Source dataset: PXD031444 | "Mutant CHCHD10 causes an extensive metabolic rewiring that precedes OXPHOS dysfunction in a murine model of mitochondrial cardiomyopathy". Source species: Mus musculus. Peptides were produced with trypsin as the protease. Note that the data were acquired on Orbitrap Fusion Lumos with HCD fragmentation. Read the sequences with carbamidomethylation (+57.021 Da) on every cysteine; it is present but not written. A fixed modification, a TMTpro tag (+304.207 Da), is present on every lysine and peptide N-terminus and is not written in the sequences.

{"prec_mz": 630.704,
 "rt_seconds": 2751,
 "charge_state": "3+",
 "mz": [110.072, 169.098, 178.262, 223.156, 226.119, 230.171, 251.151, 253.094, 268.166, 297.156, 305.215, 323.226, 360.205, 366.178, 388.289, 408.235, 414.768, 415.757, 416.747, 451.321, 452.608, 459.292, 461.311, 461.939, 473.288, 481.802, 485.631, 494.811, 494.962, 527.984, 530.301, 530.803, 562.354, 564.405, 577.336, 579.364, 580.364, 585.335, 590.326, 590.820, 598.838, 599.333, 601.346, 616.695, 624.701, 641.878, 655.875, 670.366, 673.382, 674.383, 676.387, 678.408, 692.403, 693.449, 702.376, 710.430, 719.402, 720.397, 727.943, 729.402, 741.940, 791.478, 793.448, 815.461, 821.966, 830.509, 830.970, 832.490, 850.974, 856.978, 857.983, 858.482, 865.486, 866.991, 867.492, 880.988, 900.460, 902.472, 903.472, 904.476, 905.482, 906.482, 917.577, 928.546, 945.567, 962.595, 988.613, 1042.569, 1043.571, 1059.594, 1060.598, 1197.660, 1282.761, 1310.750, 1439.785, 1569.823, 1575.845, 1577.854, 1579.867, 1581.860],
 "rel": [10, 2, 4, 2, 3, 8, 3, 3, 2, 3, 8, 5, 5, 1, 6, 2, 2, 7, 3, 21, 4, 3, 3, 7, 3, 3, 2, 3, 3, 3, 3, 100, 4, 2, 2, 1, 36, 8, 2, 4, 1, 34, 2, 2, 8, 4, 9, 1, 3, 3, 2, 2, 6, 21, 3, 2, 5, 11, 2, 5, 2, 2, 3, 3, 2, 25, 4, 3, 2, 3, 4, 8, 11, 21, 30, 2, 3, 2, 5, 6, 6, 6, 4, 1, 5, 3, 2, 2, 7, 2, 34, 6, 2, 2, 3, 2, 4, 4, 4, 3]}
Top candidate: REELLDHLEK, very strong
Mods: only the fixed ones
Formula: C71[13C]14H142N18[15N]4O25
Calculated monoisotopic mass: 1889.0868 Da
Intensity explained: 61%
Cleavages seen: 7 of 9
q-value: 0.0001
Source protein: Tropomodulin-1 (Tmod1, P49813)
Protein's organism: Mus musculus
Identified fragments: y1 +K 451.321 | y2 +E 580.364 | y3 +L 693.449 | y4 +H 830.509 | y4++ 415.757 | b3 +REE 719.402 | b3++ 360.205 | b4 +L 832.490 | b4++ 416.747 | b5 +L 945.567 | b5++ 473.288 | b6 +D 1060.598 | b6++ 530.803 | b7 +H 1197.660 | b7++ 599.333 | b8 +L 1310.750 | b8++ 655.875 | b9 +E 1439.785 | b9++ 720.397 | y2-H2O 562.354 | y8-H2O++ 641.878 | b3-NH3 702.376 | b4-NH3 815.461 | b4-NH3++ 408.235 | b5-NH3 928.546 | b6-NH3 1043.571 | b7-H2O++ 590.326 | b7-NH3++ 590.820 | a5 917.577 | prec-H2O+++ 624.701 | int(HL-CO) 223.156 | int(HL) 251.151 | int(DH) 253.094 | int(LDH) 366.178 | Imm-H 110.072 | intact tag 305.215